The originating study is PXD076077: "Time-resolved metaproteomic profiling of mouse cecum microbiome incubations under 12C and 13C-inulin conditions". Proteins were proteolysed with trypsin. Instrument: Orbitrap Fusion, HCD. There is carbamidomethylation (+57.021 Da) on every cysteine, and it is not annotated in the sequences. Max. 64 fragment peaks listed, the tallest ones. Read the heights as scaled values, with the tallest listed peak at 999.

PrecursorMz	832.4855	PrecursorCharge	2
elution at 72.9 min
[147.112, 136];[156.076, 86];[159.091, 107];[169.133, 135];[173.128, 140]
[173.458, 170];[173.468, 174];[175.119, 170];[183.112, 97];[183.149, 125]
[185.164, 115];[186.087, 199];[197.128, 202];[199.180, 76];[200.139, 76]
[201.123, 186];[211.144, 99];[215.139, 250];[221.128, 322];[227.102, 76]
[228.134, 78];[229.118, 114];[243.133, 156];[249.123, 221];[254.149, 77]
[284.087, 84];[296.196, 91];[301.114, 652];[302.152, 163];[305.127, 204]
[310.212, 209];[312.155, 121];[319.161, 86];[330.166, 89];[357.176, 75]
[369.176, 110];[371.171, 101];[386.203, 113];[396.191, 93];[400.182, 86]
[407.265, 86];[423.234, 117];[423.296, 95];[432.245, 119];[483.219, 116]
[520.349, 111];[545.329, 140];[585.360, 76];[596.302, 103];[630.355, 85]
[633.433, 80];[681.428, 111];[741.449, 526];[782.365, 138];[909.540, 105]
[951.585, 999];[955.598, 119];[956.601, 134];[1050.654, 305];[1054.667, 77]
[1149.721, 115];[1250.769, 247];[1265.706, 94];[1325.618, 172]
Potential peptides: {"ANDITVVPIPVIIGDK": "confident, 99%"}
Modifications: none
Chemical formula: C76H130N18O23
Error: +0.5 ppm
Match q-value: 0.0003
Precursor neutral mass: 1662.956 Da
Order not shown by the fragments: A1-N2, P8-I9, P10-V11, G14-D15
Ions assigned:
[147.112, 136] = y1;[156.076, 86] = ?;[159.091, 107] = ?;[169.133, 135] = ?;[173.128, 140] = ?
[173.458, 170] = ?;[173.468, 174] = ?;[175.119, 170] = ?;[183.112, 97] = ?;[183.149, 125] = ?
[185.164, 115] = ?;[186.087, 199] = b2;[197.128, 202] = ?;[199.180, 76] = ?;[200.139, 76] = ?
[201.123, 186] = ?;[211.144, 99] = ?;[215.139, 250] = ?;[221.128, 322] = ?;[227.102, 76] = ?
[228.134, 78] = ?;[229.118, 114] = ?;[243.133, 156] = ?;[249.123, 221] = ?;[254.149, 77] = ?
[284.087, 84] = b3-NH3;[296.196, 91] = internal VVP;[301.114, 652] = b3;[302.152, 163] = ?;[305.127, 204] = ?
[310.212, 209] = internal VPI;[312.155, 121] = internal DIT-H2O;[319.161, 86] = y3;[330.166, 89] = internal DIT;[357.176, 75] = ?
[369.176, 110] = ?;[371.171, 101] = ?;[386.203, 113] = ?;[396.191, 93] = b4-H2O;[400.182, 86] = ?
[407.265, 86] = internal VPIP;[423.234, 117] = ?;[423.296, 95] = internal IPVI;[432.245, 119] = y4;[483.219, 116] = ?
[520.349, 111] = internal PIPVI;[545.329, 140] = y5;[585.360, 76] = ?;[596.302, 103] = b6-H2O;[630.355, 85] = ?
[633.433, 80] = internal PIPVII;[681.428, 111] = ?;[741.449, 526] = y7;[782.365, 138] = ?;[909.540, 105] = ?
[951.585, 999] = y9;[955.598, 119] = ?;[956.601, 134] = ?;[1050.654, 305] = y10;[1054.667, 77] = ?
[1149.721, 115] = y11;[1250.769, 247] = y12;[1265.706, 94] = ?;[1325.618, 172] = ?